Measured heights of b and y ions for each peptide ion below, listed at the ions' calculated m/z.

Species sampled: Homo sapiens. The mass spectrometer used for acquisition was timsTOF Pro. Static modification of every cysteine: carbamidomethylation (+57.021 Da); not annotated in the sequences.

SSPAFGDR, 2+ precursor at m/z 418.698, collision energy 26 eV
272.124 54 b(3)
347.167 24 y(3)
494.236 100 y(4)
565.273 70 y(5)
662.326 44 y(6)

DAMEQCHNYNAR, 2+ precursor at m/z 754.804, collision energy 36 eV
447.154 53 b(4)
523.262 100 y(4)
575.213 17 b(5)
637.305 44 y(5)
735.244 51 b(6)
774.364 42 y(6)
872.303 48 b(7)
934.395 14 y(7)
986.345 29 b(8)
1062.453 37 y(8)
1149.409 44 b(9)
1191.496 24 y(9)

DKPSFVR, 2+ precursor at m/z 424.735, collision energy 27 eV
274.187 31 y(2)
421.256 24 y(3)
428.214 29 b(4)
508.288 69 y(4)
605.341 100 y(5)

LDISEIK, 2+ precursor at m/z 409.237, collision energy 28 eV
229.118 35 b(2)
260.197 48 y(2)
389.239 46 y(3)
476.271 46 y(4)
704.383 100 y(6)

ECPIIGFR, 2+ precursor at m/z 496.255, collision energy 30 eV
322.187 27 y(2)
379.209 77 y(3)
492.293 45 y(4)
605.377 70 y(5)
702.430 100 y(6)

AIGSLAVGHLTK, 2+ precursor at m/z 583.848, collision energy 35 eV
329.182 58 b(4)
498.303 46 y(4)
513.303 50 b(6)
555.325 61 y(5)
654.393 20 y(6)
725.430 100 y(7)
838.515 49 y(8)
925.547 49 y(9)
982.568 93 y(10)

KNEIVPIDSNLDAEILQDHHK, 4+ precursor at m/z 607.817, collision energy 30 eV
372.188 19 b(3)
485.272 35 b(4)
510.267 44 y(8)^2+
536.258 18 y(4)
584.340 100 b(5)
664.316 29 y(5)
681.393 25 b(6)
716.863 25 y(12)^2+
760.379 41 y(13)^2+
777.400 40 y(6)
794.477 24 b(7)
817.892 18 y(14)^2+
890.484 46 y(7)
922.961 26 y(16)^2+
1019.527 23 y(8)
1090.564 16 y(9)

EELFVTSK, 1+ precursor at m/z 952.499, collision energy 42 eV
335.193 100 y(3)
372.177 84 b(3)
581.329 48 y(5)
618.313 52 b(5)
694.413 72 y(6)

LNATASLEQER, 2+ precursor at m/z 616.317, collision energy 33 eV
228.134 100 b(2)
299.171 26 b(3)
432.220 42 y(3)
561.263 11 y(4)
674.347 37 y(5)
761.379 74 y(6)
832.416 58 y(7)
933.464 72 y(8)
1004.501 58 y(9)
1118.544 34 y(10)

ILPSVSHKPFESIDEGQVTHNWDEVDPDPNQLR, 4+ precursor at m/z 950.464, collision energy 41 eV
420.222 64 y(7)^2+
477.736 67 y(8)^2+
591.791 43 y(10)^2+
627.357 100 y(5)
742.384 39 y(6)
839.437 57 y(7)
840.436 50 b(15)^2+
862.515 40 b(8)
954.464 38 y(8)
1060.493 33 y(18)^2+
1182.528 45 y(20)^2+
1182.575 39 y(10)
1297.602 25 y(11)
1469.168 60 y(25)^2+
1480.707 52 b(26)^2+

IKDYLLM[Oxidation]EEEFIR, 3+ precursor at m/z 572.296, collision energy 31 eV
288.203 78 y(2)
357.213 34 b(3)
373.726 82 b(6)^2+
435.271 32 y(3)
520.277 100 b(4)
564.314 40 y(4)
693.357 32 y(5)
737.350 67 y(11)^2+
746.445 41 b(6)
822.399 35 y(6)
893.480 10 b(7)
969.435 68 y(7)